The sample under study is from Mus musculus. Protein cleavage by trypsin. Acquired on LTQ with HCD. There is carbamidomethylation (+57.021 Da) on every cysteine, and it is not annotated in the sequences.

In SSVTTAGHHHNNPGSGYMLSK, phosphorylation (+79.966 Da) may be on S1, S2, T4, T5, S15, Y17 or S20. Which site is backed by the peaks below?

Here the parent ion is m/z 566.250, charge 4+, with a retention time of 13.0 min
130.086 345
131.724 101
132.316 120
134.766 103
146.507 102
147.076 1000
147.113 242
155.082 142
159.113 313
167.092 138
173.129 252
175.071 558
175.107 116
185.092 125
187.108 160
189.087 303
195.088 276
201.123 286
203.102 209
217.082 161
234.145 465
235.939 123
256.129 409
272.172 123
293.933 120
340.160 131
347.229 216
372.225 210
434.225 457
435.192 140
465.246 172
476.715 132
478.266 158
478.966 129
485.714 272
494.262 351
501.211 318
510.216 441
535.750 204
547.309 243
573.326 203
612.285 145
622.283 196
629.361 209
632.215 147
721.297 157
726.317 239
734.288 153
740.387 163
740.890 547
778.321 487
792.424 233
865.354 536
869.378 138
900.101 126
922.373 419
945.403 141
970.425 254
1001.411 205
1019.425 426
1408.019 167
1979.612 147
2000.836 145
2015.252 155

It is on Y17, making the peptide SSVTTAGHHHNNPGSGY[Phospho]MLSK. The evidence from y5 at 721.297 and y6 at 778.321 fits Y17 and not S15. The assignment to Y17 agrees with y2 at 234.145, y3 at 347.229 and y4 at 478.266, while the assignment to S20 does not. Evidence: y9(2+) at 510.216, y6 at 778.321 and y7 at 865.354. Fits Y17. Does not fit T5.

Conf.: 99%
Interpreted peaks:
130.086 → y1-NH3
147.076 → a2
147.113 → y1
155.082 → int(PG)
159.113 → int(SV-CO)
167.092 → int(GH-CO)
173.129 → int(VT-CO)
175.071 → b2
175.107 → int(TT-CO)
185.092 → int(TT-H2O)
187.108 → int(SV)
195.088 → int(GH)
201.123 → int(VT)
203.102 → int(TT)
234.145 → y2
256.129 → b3-H2O
347.229 → y3
478.266 → y4
501.211 → y9-H2O(2+)
510.216 → y9(2+)
622.283 → b12(2+)
721.297 → y5
778.321 → y6
865.354 → y7
922.373 → y8
1001.411 → y9-H2O
1019.425 → y9